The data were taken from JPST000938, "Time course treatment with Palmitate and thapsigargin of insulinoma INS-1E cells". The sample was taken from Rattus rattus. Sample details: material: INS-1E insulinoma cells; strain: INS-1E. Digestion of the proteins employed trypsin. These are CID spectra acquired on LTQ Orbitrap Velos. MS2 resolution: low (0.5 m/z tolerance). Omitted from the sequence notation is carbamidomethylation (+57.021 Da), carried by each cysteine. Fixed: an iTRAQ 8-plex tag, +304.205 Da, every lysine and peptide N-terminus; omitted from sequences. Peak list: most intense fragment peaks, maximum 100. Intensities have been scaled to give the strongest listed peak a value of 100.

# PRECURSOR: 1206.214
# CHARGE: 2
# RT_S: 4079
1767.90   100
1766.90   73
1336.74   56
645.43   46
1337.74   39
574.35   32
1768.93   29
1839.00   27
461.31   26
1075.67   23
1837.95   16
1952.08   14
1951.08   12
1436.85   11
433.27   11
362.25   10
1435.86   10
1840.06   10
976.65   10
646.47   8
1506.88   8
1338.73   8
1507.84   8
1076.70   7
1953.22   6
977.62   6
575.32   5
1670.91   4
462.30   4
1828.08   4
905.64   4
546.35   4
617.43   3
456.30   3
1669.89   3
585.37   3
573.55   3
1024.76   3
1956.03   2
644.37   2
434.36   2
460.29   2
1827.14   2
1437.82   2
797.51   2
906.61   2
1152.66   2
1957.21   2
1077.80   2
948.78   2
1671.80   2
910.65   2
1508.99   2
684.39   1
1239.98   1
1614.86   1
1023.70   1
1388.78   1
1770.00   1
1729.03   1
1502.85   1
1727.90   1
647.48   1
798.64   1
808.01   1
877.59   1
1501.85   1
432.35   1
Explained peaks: y4 at 456.30, y5 at 585.37, y6 at 684.39, y7 at 797.51, y8 at 910.65, y9 at 1023.70, y12 at 1336.74, y13 at 1435.86, y14 at 1506.88, y15 at 1669.89, y16 at 1766.90, y17 at 1837.95, y18 at 1951.08, b1 at 362.25, b2 at 461.31, b3 at 574.35, b4 at 645.43, b6 at 905.64, b7 at 976.65, b8 at 1075.67, b11 at 1388.78, b12 at 1501.85, b15 at 1827.14, b16 at 1956.03, a2 at 433.27, a3 at 546.35, a4 at 617.43, b2 M+1 at 462.30, b3 M+1 at 575.32, b4 M+1 at 646.47, y7 M+1 at 798.64, b6 M+1 at 906.61, b7 M+1 at 977.62, b8 M+1 at 1076.70, y12 M+1 at 1337.74, y14 M+1 at 1507.84, y16 M+1 at 1767.90, y18 M+1 at 1952.08, b16 M+1 at 1957.21
Suggested sequence: GVLAPYAVPSELLLVEAIPR
Confidence: 0.99
PTMs: only the fixed ones; Theoretical neutral mass: 2410.4142 Da; Matched intensity: 81%; Backbone bonds with an ion: 14 of 19; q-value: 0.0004; Precursor neutral mass: 2410.413 Da; Order taken from the database: P9-E11, A17-R20